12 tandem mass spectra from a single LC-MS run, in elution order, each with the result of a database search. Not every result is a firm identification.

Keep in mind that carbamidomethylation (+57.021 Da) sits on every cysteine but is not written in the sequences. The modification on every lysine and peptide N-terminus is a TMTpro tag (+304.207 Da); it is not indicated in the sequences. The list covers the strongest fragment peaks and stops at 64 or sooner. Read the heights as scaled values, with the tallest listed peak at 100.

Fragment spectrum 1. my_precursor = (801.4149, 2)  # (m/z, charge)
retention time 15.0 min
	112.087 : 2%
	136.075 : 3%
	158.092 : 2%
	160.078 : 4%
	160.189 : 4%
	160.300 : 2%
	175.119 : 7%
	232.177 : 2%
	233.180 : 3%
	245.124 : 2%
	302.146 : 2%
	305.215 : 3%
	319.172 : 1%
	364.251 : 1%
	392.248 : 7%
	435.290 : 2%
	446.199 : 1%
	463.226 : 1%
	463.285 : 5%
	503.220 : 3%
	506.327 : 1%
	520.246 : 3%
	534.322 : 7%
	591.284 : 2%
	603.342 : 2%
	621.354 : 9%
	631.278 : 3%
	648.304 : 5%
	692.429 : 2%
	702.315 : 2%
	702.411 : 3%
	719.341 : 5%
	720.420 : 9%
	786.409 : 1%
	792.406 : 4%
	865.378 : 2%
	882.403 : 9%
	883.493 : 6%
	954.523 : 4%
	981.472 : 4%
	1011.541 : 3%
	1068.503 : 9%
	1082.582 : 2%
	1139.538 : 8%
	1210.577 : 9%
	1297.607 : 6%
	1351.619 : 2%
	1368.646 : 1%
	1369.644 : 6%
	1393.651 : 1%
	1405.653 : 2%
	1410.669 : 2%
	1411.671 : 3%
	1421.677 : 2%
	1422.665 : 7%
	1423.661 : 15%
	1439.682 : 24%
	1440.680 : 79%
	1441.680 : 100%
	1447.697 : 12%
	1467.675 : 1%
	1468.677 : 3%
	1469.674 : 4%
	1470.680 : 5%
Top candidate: SAASVYAGAGGSGSR (confident)
Molecular formula: C60[13C]7H109N19[15N]2O24
Precursor error: +1.4 ppm
Share of listed intensity explained: 35%
Bond coverage: 12 of 14
Fragment matches: 112.087 = Imm-R-NH3, 136.075 = Imm-Y, 158.092 = y1-NH3+, 175.119 = y1+, 245.124 = y2-NH3+, 302.146 = y3-NH3+, 305.215 = whole tag, 319.172 = y3+, 364.251 = a1+, 392.248 = b1+, 435.290 = a2+, 446.199 = y5-NH3+, 463.226 = y5+, 463.285 = b2+, 503.220 = y6-NH3+, 506.327 = a3+, 520.246 = y6+, 534.322 = b3+, 591.284 = y7+, 603.342 = b4-H2O+, 621.354 = b4+, 631.278 = y8-NH3+, 648.304 = y8+, 692.429 = a5+, 702.315 = y9-NH3+, 702.411 = b5-H2O+, 719.341 = y9+, 720.420 = b5+, 792.406 = precursor-H2O++, 865.378 = y10-NH3+, 882.403 = y10+, 883.493 = b6+, 954.523 = b7+, 981.472 = y11+, 1011.541 = b8+, 1068.503 = y12+, 1082.582 = b9+, 1139.538 = y13+, 1210.577 = y14+

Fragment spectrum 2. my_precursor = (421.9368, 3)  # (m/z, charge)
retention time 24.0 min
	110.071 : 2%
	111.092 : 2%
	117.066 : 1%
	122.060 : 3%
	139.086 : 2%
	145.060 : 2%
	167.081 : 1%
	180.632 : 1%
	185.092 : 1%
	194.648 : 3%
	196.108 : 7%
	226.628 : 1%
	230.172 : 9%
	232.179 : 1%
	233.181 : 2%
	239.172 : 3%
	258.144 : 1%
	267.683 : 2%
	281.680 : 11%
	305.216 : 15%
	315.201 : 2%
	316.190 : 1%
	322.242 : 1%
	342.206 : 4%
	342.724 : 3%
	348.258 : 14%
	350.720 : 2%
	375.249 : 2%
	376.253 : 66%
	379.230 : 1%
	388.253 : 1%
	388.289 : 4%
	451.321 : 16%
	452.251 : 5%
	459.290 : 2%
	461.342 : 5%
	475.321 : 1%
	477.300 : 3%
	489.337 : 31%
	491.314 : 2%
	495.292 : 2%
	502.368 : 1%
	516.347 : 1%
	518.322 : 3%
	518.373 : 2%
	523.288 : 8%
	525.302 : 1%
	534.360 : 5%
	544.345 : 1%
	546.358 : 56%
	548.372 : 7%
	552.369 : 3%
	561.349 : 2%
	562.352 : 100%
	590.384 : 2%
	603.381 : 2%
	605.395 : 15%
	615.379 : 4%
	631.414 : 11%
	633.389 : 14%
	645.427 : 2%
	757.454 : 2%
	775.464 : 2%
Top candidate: ALGSPT(-h2o)K (fairly confident)
Molecular formula: C45[13C]14H100N10[15N]4O15
Precursor error: +3.3 ppm
Share of listed intensity explained: 56%
Bond coverage: 6 of 6
Fragment matches: 117.066 = internal-GS-CO, 145.060 = internal-GS, 167.081 = internal-SP-H2O, 185.092 = internal-SP, 258.144 = internal-LGS, 267.683 = y2++, 305.216 = whole tag, 348.258 = a1+, 350.720 = y4-H2O++, 376.253 = b1+, 379.230 = y5-H2O++, 451.321 = y1+, 461.342 = a2+, 489.337 = b2+, 516.347 = y2-H2O+, 534.360 = y2+, 546.358 = b3+, 605.395 = a4+, 615.379 = b4-H2O+, 631.414 = y3+, 633.389 = b4+, 757.454 = y5-H2O+, 775.464 = y5+

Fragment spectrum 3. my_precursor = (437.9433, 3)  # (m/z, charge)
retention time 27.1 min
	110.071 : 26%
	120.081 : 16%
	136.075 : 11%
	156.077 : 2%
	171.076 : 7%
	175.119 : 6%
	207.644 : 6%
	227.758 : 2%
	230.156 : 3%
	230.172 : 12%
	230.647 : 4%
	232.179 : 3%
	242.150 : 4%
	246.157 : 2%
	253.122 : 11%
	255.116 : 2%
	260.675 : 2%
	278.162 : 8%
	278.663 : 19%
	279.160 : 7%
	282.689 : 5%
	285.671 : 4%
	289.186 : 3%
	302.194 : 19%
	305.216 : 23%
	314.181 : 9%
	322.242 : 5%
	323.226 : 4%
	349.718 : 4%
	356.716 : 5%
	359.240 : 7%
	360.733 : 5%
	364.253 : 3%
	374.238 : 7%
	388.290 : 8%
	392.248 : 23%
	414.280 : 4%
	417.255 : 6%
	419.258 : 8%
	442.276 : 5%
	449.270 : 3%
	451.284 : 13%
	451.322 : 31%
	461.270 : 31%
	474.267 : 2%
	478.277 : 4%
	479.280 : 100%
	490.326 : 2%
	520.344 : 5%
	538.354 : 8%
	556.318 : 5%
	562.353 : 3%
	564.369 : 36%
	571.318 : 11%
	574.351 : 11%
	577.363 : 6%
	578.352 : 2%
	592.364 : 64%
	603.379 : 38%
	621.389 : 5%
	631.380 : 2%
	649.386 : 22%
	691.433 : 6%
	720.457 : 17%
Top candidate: SSLVT(-h2o)SK (leaning) / SSLVTS(-h2o)K (doubtful)
Localization is not certain.
Fragment matches for the first candidate: 171.076 = internal-T(-h2o)S, 260.675 = y2-H2O++, 302.194 = y3-H2O++, 305.216 = whole tag, 360.733 = y4++, 364.253 = a1+, 392.248 = b1+, 451.284 = a2+, 451.322 = y1+, 461.270 = b2-H2O+, 479.280 = b2+, 520.344 = y2-H2O+, 538.354 = y2+, 564.369 = a3+, 574.351 = b3-H2O+, 592.364 = b3+, 603.379 = y3-H2O+, 621.389 = y3+, 691.433 = b4+, 720.457 = y4+

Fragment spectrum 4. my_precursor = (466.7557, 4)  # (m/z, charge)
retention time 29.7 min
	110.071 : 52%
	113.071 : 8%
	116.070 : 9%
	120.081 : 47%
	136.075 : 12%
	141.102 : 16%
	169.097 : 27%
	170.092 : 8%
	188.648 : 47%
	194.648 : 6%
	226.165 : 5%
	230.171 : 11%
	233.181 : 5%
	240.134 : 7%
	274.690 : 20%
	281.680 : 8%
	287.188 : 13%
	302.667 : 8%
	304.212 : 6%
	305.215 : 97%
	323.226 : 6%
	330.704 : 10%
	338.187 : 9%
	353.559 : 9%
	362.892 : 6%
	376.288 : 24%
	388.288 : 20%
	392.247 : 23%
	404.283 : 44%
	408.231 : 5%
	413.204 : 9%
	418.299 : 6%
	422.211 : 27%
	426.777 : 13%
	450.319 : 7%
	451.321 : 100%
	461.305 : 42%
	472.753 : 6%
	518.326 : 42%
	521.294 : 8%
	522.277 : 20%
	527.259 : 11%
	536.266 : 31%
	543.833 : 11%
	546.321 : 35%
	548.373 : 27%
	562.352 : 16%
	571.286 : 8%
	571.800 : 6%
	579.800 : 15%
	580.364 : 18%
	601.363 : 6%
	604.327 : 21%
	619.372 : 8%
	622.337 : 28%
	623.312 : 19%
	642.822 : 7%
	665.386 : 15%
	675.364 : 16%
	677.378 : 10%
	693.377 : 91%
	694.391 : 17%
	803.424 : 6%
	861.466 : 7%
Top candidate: VGGTSDVEVNEK + a sodium ion in place of a proton (+21.982 Da) (site open) (fairly confident)
Fragment matches: 226.165 = y1++, 281.680 = y2-H2O++, 305.215 = whole tag, 376.288 = a1+, 404.283 = b1+, 451.321 = y1+, 461.305 = b2+, 472.753 = y5++, 518.326 = b3+, 562.352 = y2-H2O+, 571.286 = y7-NH3++, 579.800 = y7++, 580.364 = y2+, 601.363 = b4-H2O+, 619.372 = b4+, 623.312 = y8++, 677.378 = y3-NH3+, 803.424 = b6-H2O+

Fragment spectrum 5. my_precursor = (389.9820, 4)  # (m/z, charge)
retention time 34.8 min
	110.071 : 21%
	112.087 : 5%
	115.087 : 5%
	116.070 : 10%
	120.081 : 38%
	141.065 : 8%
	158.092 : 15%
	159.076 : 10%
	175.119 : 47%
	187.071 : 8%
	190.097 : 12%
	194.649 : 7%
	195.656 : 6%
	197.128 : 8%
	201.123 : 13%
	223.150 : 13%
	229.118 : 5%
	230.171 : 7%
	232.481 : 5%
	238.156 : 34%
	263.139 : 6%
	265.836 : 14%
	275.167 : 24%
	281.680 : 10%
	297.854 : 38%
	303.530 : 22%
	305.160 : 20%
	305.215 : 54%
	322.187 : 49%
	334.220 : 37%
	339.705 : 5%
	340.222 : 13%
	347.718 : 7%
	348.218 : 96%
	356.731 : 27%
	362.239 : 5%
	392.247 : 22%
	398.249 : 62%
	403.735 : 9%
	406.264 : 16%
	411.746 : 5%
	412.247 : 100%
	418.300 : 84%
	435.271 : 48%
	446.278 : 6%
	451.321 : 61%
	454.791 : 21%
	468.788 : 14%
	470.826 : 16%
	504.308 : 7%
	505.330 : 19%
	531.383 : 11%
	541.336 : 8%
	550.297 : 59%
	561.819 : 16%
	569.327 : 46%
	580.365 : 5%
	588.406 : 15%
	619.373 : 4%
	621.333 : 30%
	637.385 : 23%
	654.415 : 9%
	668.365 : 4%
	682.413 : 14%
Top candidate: RPHQIADLFR (confident)
Molecular formula: C64[13C]7H114N20[15N]2O17
Precursor error: +5.2 ppm
Share of listed intensity explained: 49%
Bond coverage: 7 of 9
Fragment matches: 110.071 = Imm-H, 112.087 = Imm-R-NH3, 120.081 = Imm-F, 158.092 = y1-NH3+, 159.076 = internal-AD-CO, 175.119 = y1+, 187.071 = internal-AD, 201.123 = internal-DL-CO, 229.118 = internal-DL, 232.481 = b3+++, 275.167 = b4+++, 305.160 = y2-NH3+, 305.215 = whole tag, 322.187 = y2+, 339.705 = b3-NH3++, 348.218 = b3++, 403.735 = b4-NH3++, 412.247 = b4++, 435.271 = y3+, 468.788 = b5++, 504.308 = b6++, 541.336 = b2-NH3+, 550.297 = y4+, 561.819 = b7++, 621.333 = y5+

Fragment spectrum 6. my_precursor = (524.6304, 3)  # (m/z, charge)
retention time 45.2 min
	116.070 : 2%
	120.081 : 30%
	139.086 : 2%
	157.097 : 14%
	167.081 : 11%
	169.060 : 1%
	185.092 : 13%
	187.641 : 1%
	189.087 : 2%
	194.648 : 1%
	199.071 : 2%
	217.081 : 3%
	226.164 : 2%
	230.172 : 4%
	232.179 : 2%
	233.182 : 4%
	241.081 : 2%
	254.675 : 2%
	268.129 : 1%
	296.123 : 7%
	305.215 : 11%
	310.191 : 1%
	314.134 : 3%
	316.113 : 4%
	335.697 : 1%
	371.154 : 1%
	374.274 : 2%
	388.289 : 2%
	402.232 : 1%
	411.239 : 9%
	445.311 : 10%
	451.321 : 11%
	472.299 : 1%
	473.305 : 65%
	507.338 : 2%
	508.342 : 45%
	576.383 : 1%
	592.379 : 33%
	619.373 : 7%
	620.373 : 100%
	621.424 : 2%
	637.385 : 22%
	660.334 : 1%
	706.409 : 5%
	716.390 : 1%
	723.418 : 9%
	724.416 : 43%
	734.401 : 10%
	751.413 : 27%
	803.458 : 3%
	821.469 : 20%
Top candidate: PAFMPSEGK (confident)
Molecular formula: C59[13C]14H116N12[15N]4O19S
Precursor error: +1.2 ppm
Share of listed intensity explained: 92%
Bond coverage: 7 of 8
Fragment matches: 120.081 = Imm-F, 157.097 = internal-PS-CO, 167.081 = internal-PS-H2O, 185.092 = internal-PS, 189.087 = internal-SE-CO, 199.071 = internal-SE-H2O, 217.081 = internal-SE, 226.164 = y1++, 254.675 = y2++, 296.123 = internal-PSE-H2O, 305.215 = whole tag, 310.191 = y3-H2O++, 314.134 = internal-PSE, 371.154 = internal-PSEG, 374.274 = a1+, 402.232 = y5-H2O++, 411.239 = y5++, 445.311 = a2+, 451.321 = y1+, 473.305 = b2+, 508.342 = y2+, 592.379 = a3+, 619.373 = y3-H2O+, 620.373 = b3+, 637.385 = y3+, 706.409 = y4-H2O+, 723.418 = a4+, 724.416 = y4+, 751.413 = b4+, 803.458 = y5-H2O+, 821.469 = y5+

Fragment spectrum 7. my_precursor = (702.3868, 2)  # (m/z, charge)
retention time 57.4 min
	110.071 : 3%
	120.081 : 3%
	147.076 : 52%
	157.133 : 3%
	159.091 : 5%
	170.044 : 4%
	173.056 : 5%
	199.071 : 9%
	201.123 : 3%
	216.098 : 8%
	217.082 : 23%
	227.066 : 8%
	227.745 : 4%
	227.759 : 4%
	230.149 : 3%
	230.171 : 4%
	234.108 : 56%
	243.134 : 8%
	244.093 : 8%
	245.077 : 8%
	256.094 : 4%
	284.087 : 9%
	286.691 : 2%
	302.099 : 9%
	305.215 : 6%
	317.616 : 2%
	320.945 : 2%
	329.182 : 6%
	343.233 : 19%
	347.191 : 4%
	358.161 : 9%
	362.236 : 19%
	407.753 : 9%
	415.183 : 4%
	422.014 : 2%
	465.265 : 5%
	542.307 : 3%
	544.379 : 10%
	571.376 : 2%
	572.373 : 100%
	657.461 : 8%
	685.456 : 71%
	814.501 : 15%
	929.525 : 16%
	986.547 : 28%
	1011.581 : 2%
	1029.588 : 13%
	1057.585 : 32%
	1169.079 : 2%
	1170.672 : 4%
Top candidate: GPLLEDGALSQ (confident)
Molecular formula: C55[13C]7H103N13[15N]2O21
Precursor error: -2.7 ppm
Share of listed intensity explained: 85%
Bond coverage: 9 of 10
Fragment matches: 147.076 = y1+, 173.056 = internal-DG, 201.123 = internal-LS, 216.098 = y2-H2O+, 217.082 = y2-NH3+, 227.066 = internal-ED-H2O, 234.108 = y2+, 243.134 = internal-LE, 244.093 = internal-DGA, 245.077 = internal-ED, 284.087 = internal-EDG-H2O, 302.099 = internal-EDG, 305.215 = whole tag, 329.182 = y3-H2O+, 347.191 = y3+, 358.161 = internal-LED, 362.236 = b1+, 415.183 = internal-LEDG, 544.379 = a3+, 572.373 = b3+, 657.461 = a4+, 685.456 = b4+, 814.501 = b5+, 929.525 = b6+, 986.547 = b7+, 1029.588 = a8+, 1057.585 = b8+, 1170.672 = b9+

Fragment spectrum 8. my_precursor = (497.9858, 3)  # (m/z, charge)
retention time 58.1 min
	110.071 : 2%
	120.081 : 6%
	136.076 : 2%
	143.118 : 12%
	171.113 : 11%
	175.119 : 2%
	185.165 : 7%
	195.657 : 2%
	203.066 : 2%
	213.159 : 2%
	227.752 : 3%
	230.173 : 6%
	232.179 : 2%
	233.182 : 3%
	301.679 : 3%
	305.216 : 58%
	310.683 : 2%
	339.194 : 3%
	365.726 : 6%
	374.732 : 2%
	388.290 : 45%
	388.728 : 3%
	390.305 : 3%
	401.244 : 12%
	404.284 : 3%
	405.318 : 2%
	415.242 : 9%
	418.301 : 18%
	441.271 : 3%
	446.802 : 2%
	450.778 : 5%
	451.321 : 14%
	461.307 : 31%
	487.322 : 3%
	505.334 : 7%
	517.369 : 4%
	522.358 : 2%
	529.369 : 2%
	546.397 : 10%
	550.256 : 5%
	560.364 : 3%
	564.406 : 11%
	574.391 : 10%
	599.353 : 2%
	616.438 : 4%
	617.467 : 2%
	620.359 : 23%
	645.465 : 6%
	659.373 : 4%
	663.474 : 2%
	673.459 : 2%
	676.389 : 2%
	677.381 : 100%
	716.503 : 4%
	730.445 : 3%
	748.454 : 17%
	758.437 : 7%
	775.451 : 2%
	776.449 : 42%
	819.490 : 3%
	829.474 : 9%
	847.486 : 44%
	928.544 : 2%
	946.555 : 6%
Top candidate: no peptide assigned

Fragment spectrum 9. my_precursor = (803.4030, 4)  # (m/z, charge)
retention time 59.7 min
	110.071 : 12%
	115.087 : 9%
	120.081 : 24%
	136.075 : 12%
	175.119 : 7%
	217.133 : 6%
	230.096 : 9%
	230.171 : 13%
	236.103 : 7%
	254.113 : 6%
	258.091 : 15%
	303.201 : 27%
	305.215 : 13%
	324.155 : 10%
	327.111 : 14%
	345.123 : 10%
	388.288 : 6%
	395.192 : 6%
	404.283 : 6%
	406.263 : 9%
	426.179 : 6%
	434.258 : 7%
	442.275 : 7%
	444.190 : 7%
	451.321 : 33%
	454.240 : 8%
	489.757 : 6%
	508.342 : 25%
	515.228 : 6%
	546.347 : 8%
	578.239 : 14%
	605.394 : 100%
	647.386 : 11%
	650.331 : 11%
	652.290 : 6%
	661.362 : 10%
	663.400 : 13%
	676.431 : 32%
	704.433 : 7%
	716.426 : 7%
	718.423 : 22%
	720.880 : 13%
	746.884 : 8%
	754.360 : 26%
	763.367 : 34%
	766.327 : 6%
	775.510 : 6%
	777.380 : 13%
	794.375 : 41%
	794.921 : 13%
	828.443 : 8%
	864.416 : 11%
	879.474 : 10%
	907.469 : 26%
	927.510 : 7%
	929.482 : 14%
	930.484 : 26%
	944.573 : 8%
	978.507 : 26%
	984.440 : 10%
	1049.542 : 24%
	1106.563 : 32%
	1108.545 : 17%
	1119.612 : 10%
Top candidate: TEDSGLAAGPPEAAGEN(deam)FAPCSVAPGK isolated at M+1 (fairly confident) / TEDSGLAAGPPEAAGENFAPCSVAPGK isolated at M+2 (doubtful)
A deamidated peptide is hard to tell from a heavier isotope of the unmodified one.
Molecular formula: C126[13C]14H219N31[15N]4O48S
Share of listed intensity explained: 50%
Bond coverage: 11 of 26
Fragment matches for the first candidate: 120.081 = Imm-F, 230.096 = internal-PC-CO, 258.091 = internal-PC, 303.201 = y3++, 305.215 = whole tag, 324.155 = internal-PPE, 327.111 = internal-PCS-H2O, 345.123 = internal-PCS, 395.192 = internal-PPEA, 406.263 = b1+, 444.190 = internal-PCSV, 451.321 = y1+, 508.342 = y2+, 515.228 = internal-PCSVA, 605.394 = y3+, 650.331 = b3+, 676.431 = y4+, 879.474 = a6+, 907.469 = b6+, 978.507 = b7+, 1049.542 = b8+, 1106.563 = b9+, 1119.612 = y8+

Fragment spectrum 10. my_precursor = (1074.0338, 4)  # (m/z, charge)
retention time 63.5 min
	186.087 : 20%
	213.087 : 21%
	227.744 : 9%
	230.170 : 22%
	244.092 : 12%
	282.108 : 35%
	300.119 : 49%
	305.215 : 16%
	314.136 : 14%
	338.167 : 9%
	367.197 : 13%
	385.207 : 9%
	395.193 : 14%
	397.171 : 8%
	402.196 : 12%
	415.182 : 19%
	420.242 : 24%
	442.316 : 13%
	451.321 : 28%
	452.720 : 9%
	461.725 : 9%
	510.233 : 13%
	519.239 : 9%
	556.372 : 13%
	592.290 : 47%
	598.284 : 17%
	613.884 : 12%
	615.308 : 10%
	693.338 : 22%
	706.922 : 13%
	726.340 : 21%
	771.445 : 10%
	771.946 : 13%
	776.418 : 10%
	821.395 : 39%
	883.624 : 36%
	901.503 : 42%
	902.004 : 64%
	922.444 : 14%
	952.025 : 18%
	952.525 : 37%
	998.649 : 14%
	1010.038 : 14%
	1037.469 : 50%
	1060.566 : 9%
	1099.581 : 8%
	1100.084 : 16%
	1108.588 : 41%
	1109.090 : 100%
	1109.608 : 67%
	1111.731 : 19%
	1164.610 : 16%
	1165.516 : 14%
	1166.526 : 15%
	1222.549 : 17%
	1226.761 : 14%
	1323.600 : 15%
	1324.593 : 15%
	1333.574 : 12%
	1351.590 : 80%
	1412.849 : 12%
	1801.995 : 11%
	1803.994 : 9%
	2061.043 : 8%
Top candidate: DGDTQTDAGGEPDSLGQQPTDTPYEWDLDKK isolated at M+1 (confident)
Molecular formula: C166[13C]21H286N40[15N]6O68
Share of listed intensity explained: 77%
Bond coverage: 18 of 30
Fragment matches: 186.087 = internal-GQ, 213.087 = internal-PD, 244.092 = internal-DAG, 282.108 = internal-PDS-H2O, 300.119 = internal-PDS, 305.215 = whole tag, 314.136 = internal-PTD, 415.182 = internal-PTDT, 420.242 = b1+, 442.316 = y2++, 451.321 = y1+, 556.372 = y4++, 592.290 = b3+, 598.284 = internal-PDSLGQ, 613.884 = y5++, 693.338 = b4+, 706.922 = y6++, 771.445 = y7++, 771.946 = y7++ 13C, 821.395 = b5+, 883.624 = y2+, 901.503 = y9++, 902.004 = y9++ 13C, 922.444 = b6+, 952.025 = y10++, 952.525 = y10++ 13C, 998.649 = y3+, 1037.469 = b7+, 1099.581 = y13-H2O++, 1100.084 = y13-NH3++, 1108.588 = y13++, 1109.090 = y13++ 13C, 1111.731 = y4+, 1222.549 = b10+, 1226.761 = y5+, 1323.600 = a11+, 1324.593 = a11+ 13C, 1333.574 = b11-H2O+, 1351.590 = b11+, 1412.849 = y6+, 1801.995 = y9+

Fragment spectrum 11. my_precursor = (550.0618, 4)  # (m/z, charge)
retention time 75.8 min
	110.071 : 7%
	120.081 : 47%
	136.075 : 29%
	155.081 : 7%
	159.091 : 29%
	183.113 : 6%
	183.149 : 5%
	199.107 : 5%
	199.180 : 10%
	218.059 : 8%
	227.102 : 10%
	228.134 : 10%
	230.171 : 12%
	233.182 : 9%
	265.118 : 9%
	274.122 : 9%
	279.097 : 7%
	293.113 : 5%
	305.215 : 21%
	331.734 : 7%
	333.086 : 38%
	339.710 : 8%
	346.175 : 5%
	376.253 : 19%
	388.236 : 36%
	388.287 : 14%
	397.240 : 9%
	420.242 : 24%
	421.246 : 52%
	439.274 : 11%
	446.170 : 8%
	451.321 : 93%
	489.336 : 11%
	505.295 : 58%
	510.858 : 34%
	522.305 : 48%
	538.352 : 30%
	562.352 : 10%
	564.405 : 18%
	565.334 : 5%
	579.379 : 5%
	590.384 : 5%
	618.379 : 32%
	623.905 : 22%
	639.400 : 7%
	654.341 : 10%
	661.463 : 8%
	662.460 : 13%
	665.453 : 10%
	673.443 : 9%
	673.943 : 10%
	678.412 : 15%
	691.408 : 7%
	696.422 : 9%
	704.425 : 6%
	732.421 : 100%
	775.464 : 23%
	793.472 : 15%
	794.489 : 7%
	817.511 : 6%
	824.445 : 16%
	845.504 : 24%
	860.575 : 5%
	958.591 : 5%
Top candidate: AEINILLCGDPGTSK isolated at M+1 (confident)
Molecular formula: C83[13C]14H164N20[15N]4O30S
Share of listed intensity explained: 52%
Bond coverage: 11 of 14
Fragment matches: 155.081 = internal-PG, 218.059 = internal-CG, 228.134 = internal-IN, 274.122 = internal-LC, 305.215 = whole tag, 333.086 = internal-CGD, 339.710 = y4-H2O++, 376.253 = b1+, 388.236 = y5-H2O++, 397.240 = y5++, 446.170 = internal-LCGD, 451.321 = y1+, 505.295 = b2+, 538.352 = y2+, 590.384 = a3+, 618.379 = b3+, 639.400 = y3+, 678.412 = y4-H2O+, 696.422 = y4+, 704.425 = a4+, 732.421 = b4+, 775.464 = y5-H2O+, 793.472 = y5+, 817.511 = a5+, 845.504 = b5+, 958.591 = b6+

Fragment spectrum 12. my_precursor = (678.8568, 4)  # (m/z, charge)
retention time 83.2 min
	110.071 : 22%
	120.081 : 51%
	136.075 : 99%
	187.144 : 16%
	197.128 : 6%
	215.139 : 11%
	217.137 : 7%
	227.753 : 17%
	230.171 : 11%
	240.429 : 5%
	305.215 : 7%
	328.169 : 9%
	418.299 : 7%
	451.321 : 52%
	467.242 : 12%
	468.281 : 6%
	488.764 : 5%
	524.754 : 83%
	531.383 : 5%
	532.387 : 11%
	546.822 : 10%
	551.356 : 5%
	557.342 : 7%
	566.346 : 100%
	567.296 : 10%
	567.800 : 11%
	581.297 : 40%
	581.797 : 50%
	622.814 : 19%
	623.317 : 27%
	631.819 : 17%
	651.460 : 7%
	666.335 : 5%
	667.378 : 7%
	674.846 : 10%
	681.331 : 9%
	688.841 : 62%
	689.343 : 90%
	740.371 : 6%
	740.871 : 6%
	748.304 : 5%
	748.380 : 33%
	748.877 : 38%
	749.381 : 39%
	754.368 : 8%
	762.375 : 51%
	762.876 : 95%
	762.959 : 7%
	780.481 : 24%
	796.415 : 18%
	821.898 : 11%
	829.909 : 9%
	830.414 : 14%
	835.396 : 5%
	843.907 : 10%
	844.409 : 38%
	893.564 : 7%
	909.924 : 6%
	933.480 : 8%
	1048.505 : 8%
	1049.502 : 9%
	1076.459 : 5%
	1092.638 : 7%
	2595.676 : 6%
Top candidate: YAQEHDITNFYMLTLDK isolated at M+2 (fairly confident)
Molecular formula: C111[13C]14H190N24[15N]4O36S
Share of listed intensity explained: 77%
Bond coverage: 14 of 16
Fragment matches: 110.071 = Imm-H, 120.081 = Imm-F, 136.075 = Imm-Y, 187.144 = internal-IT-CO, 197.128 = internal-IT-H2O, 215.139 = internal-IT, 305.215 = whole tag, 451.321 = y1+, 467.242 = b5++, 468.281 = b1+, 524.754 = b6++, 566.346 = y2+, 581.297 = b7++, 581.797 = b7++ 13C, 622.814 = b8-H2O++, 623.317 = b8-NH3++, 631.819 = b8++, 667.378 = b3+, 688.841 = b9++, 689.343 = b9++ 13C, 748.380 = y16+++, 762.375 = b10++, 762.876 = b10++ 13C, 780.481 = y4+, 796.415 = b4+, 835.396 = b11-NH3++, 843.907 = b11++, 844.409 = b11++ 13C, 893.564 = y5+, 933.480 = b5+, 1048.505 = b6+, 1049.502 = b6+ 13C

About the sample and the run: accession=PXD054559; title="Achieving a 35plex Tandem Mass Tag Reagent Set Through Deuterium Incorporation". Organism of origin: Homo sapiens. Sample conditions: material: cells. The proteins underwent trypsin digestion. Fragment ions were generated by HCD.